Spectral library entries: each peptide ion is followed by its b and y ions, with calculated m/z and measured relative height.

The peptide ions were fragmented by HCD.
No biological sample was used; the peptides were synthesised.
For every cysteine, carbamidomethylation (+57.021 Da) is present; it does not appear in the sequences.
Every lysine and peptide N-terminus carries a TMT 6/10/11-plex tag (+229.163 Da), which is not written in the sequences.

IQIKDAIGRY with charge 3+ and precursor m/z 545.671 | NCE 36
mass 182.081, rel 80, label y1;
mass 338.182, rel 20, label y2;
mass 343.254, rel 160, label b1;
mass 395.204, rel 40, label y3;
mass 471.313, rel 230, label b2;
mass 508.288, rel 40, label y4;
mass 526.309, rel 80, label y7 2+;
mass 528.845, rel 999, label b5 2+;
mass 564.363, rel 519, label b6 2+;
mass 579.325, rel 549, label y5;
mass 582.851, rel 80, label y8 2+;
mass 584.397, rel 50, label b3;
mass 620.905, rel 260, label b7 2+;
mass 646.880, rel 260, label y9 2+;
mass 649.416, rel 240, label b8 2+;
mass 694.352, rel 70, label y6;
mass 1051.610, rel 20, label y7;
mass 1164.694, rel 10, label y8

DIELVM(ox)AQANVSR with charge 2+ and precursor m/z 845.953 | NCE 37
mass 175.119, rel 327, label y1;
mass 262.151, rel 73, label y2;
mass 345.197, rel 999, label b1;
mass 361.219, rel 54, label y3;
mass 458.281, rel 309, label b2;
mass 475.262, rel 54, label y4;
mass 546.299, rel 109, label y5;
mass 587.324, rel 981, label b3;
mass 674.358, rel 91, label y6;
mass 700.408, rel 781, label b4;
mass 745.395, rel 272, label y7;
mass 799.476, rel 708, label b5;
mass 892.431, rel 36, label y8;
mass 946.512, rel 91, label b6;
mass 991.499, rel 18, label y9;
mass 1017.549, rel 36, label b7;
mass 1104.583, rel 18, label y10;
mass 1145.607, rel 18, label b8;
mass 1216.645, rel 18, label b9;
mass 1346.710, rel 18, label y12

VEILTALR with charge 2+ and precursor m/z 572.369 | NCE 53
mass 175.119, rel 949, label y1;
mass 288.203, rel 80, label y2;
mass 329.239, rel 350, label b1;
mass 359.240, rel 70, label y3;
mass 458.281, rel 999, label b2;
mass 460.288, rel 50, label y4;
mass 571.365, rel 450, label b3;
mass 573.372, rel 30, label y5;
mass 684.449, rel 150, label b4;
mass 686.456, rel 40, label y6;
mass 785.497, rel 30, label b5;
mass 815.499, rel 20, label y7

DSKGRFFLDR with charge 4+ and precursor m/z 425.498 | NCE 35
mass 175.119, rel 999, label y1;
mass 290.146, rel 120, label y2;
mass 334.875, rel 210, label b5 3+;
mass 345.197, rel 290, label b1;
mass 383.898, rel 30, label b6 3+;
mass 395.247, rel 240, label b3 2+;
mass 403.230, rel 290, label y3;
mass 423.254, rel 70, label y8 3+;
mass 423.758, rel 190, label b4 2+;
mass 427.238, rel 20, label y6 2+;
mass 432.920, rel 90, label b7 3+;
mass 452.265, rel 430, label y9 3+;
mass 455.748, rel 30, label y7 2+;
mass 470.615, rel 80, label b8 3+;
mass 501.808, rel 20, label b5 2+;
mass 508.957, rel 769, label b9 3+;
mass 550.298, rel 240, label y4;
mass 648.877, rel 40, label b7 2+;
mass 697.367, rel 160, label y5

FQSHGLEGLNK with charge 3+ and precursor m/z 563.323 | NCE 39
mass 365.198, rel 450, label b4 2+;
mass 376.276, rel 170, label y1;
mass 377.239, rel 50, label b1;
mass 393.708, rel 999, label b5 2+;
mass 450.250, rel 120, label b6 2+;
mass 490.319, rel 320, label y2;
mass 505.297, rel 150, label b2;
mass 514.772, rel 110, label b7 2+;
mass 543.282, rel 130, label b8 2+;
mass 548.819, rel 10, label y8 2+;
mass 592.329, rel 270, label b3;
mass 603.403, rel 80, label y3;
mass 660.424, rel 260, label y4;
mass 729.388, rel 50, label b4;
mass 786.410, rel 40, label b5;
mass 789.467, rel 150, label y5;
mass 902.551, rel 30, label y6;
mass 959.572, rel 60, label y7

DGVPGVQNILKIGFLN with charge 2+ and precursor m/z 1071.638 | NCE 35
mass 246.145, rel 20, label y2;
mass 345.197, rel 190, label b1;
mass 402.219, rel 340, label b2;
mass 501.287, rel 999, label b3;
mass 563.319, rel 20, label y5;
mass 598.340, rel 30, label b4;
mass 655.361, rel 80, label b5;
mass 754.430, rel 100, label b6;
mass 790.482, rel 519, label b11 2+;
mass 821.498, rel 60, label y13 2+;
mass 847.024, rel 310, label b12 2+;
mass 875.535, rel 200, label b13 2+;
mass 882.488, rel 60, label b7;
mass 920.577, rel 110, label y6;
mass 949.069, rel 280, label b14 2+;
mass 996.531, rel 90, label b8;
mass 1005.611, rel 190, label b15 2+;
mass 1033.661, rel 90, label y7;
mass 1109.615, rel 80, label b9;
mass 1146.745, rel 30, label y8;
mass 1222.699, rel 60, label b10;
mass 1260.788, rel 30, label y9;
mass 1388.846, rel 30, label y10;
mass 1487.915, rel 10, label y11;
mass 1641.989, rel 120, label y13

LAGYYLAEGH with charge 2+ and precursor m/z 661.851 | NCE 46
mass 156.077, rel 999, label y1;
mass 213.098, rel 430, label y2;
mass 342.141, rel 40, label y3;
mass 343.254, rel 300, label b1;
mass 413.178, rel 30, label y4;
mass 414.291, rel 220, label b2;
mass 471.313, rel 559, label b3;
mass 634.376, rel 659, label b4;
mass 797.440, rel 310, label b5;
mass 910.524, rel 60, label b6;
mass 981.561, rel 20, label b7

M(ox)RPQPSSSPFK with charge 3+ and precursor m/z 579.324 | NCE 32
mass 267.157, rel 120, label b2 2+;
mass 310.702, rel 689, label y3 2+;
mass 315.683, rel 80, label b3 2+;
mass 354.218, rel 130, label y4 2+;
mass 376.276, rel 330, label y1;
mass 377.206, rel 20, label b1;
mass 379.713, rel 130, label b4 2+;
mass 397.734, rel 10, label y5 2+;
mass 471.755, rel 90, label b6 2+;
mass 489.777, rel 190, label y7 2+;
mass 515.271, rel 110, label b7 2+;
mass 523.344, rel 250, label y2;
mass 533.307, rel 60, label b2;
mass 602.332, rel 50, label y9 2+;
mass 620.397, rel 999, label y3;
mass 680.383, rel 170, label y10 2+;
mass 707.429, rel 250, label y4;
mass 758.418, rel 979, label b4;
mass 794.461, rel 210, label y5;
mass 881.493, rel 70, label y6;
mass 978.546, rel 220, label y7;
mass 1029.535, rel 10, label b7;
mass 1116.567, rel 40, label b8;
mass 1203.657, rel 90, label y9;
mass 1359.758, rel 10, label y10;
mass 1360.688, rel 20, label b10

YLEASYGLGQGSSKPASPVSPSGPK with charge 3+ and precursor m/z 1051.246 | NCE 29
mass 357.721, rel 20, label y5 2+;
mass 376.276, rel 80, label y1;
mass 393.234, rel 420, label b1;
mass 401.237, rel 30, label y6 2+;
mass 473.328, rel 340, label y2;
mass 499.298, rel 30, label y8 2+;
mass 506.318, rel 270, label b2;
mass 530.350, rel 330, label y3;
mass 542.814, rel 30, label y9 2+;
mass 617.382, rel 110, label y4;
mass 626.859, rel 80, label y11 2+;
mass 635.360, rel 509, label b3;
mass 706.397, rel 320, label b4;
mass 714.435, rel 999, label y5;
mass 793.429, rel 300, label b5;
mass 801.467, rel 579, label y6;
mass 805.488, rel 140, label y12 2+;
mass 849.004, rel 120, label y13 2+;
mass 892.520, rel 70, label y14 2+;
mass 900.535, rel 60, label y7;
mass 921.030, rel 190, label y15 2+;
mass 950.514, rel 949, label b14 2+;
mass 956.493, rel 180, label b6;
mass 985.060, rel 60, label y16 2+;
mass 997.588, rel 799, label y8;
mass 999.041, rel 30, label b15 2+;
mass 1034.559, rel 280, label b16 2+;
mass 1070.112, rel 100, label y18 2+;
mass 1078.075, rel 490, label b17 2+;
mass 1084.620, rel 280, label y9;
mass 1098.623, rel 300, label y19 2+;
mass 1126.598, rel 260, label b8;
mass 1155.657, rel 70, label y10;
mass 1176.136, rel 220, label b19 2+;
mass 1180.155, rel 130, label y20 2+;
mass 1183.620, rel 110, label b9;
mass 1219.652, rel 270, label b20 2+;
mass 1223.671, rel 160, label y21 2+;
mass 1252.710, rel 899, label y11;
mass 1259.189, rel 190, label y22 2+;
mass 1311.678, rel 190, label b10;
mass 1323.711, rel 110, label y23 2+;
mass 1340.205, rel 40, label b23 2+;
mass 1368.700, rel 60, label b11;
mass 1380.253, rel 100, label y24 2+;
mass 1455.732, rel 60, label b12;
mass 1542.764, rel 70, label b13;
mass 1609.968, rel 20, label y12;
mass 1697.000, rel 20, label y13;
mass 1841.053, rel 10, label y15;
mass 1900.022, rel 80, label b14

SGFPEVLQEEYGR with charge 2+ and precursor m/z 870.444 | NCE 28
mass 175.119, rel 140, label y1;
mass 232.140, rel 30, label y2;
mass 317.202, rel 230, label b1;
mass 374.224, rel 190, label b2;
mass 395.204, rel 400, label y3;
mass 521.292, rel 999, label b3;
mass 524.246, rel 230, label y4;
mass 610.301, rel 40, label y10 2+;
mass 618.345, rel 20, label b4;
mass 653.289, rel 70, label y5;
mass 683.836, rel 20, label y11 2+;
mass 747.387, rel 250, label b5;
mass 781.348, rel 90, label y6;
mass 846.456, rel 340, label b6;
mass 894.432, rel 180, label y7;
mass 959.540, rel 190, label b7;
mass 993.500, rel 150, label y8;
mass 1087.599, rel 100, label b8;
mass 1122.543, rel 30, label y9;
mass 1216.641, rel 120, label b9;
mass 1219.595, rel 579, label y10;
mass 1345.684, rel 140, label b10;
mass 1366.664, rel 40, label y11;
mass 1423.685, rel 110, label y12;
mass 1565.769, rel 20, label b12

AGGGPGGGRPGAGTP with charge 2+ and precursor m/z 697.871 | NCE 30
mass 116.071, rel 150, label y1;
mass 217.118, rel 30, label y2;
mass 301.207, rel 420, label b1;
mass 358.229, rel 120, label b2;
mass 415.250, rel 140, label b3;
mass 448.749, rel 559, label b9 2+;
mass 472.272, rel 290, label b4;
mass 499.251, rel 250, label y6;
mass 525.786, rel 30, label b11 2+;
mass 561.304, rel 100, label b12 2+;
mass 589.815, rel 150, label b13 2+;
mass 626.346, rel 320, label b6;
mass 640.339, rel 999, label b14 2+;
mass 683.367, rel 50, label b7;
mass 712.374, rel 30, label y8;
mass 769.395, rel 30, label y9;
mass 896.490, rel 130, label b9;
mass 923.469, rel 140, label y11;
mass 980.491, rel 70, label y12;
mass 1037.512, rel 60, label y13;
mass 1094.534, rel 240, label y14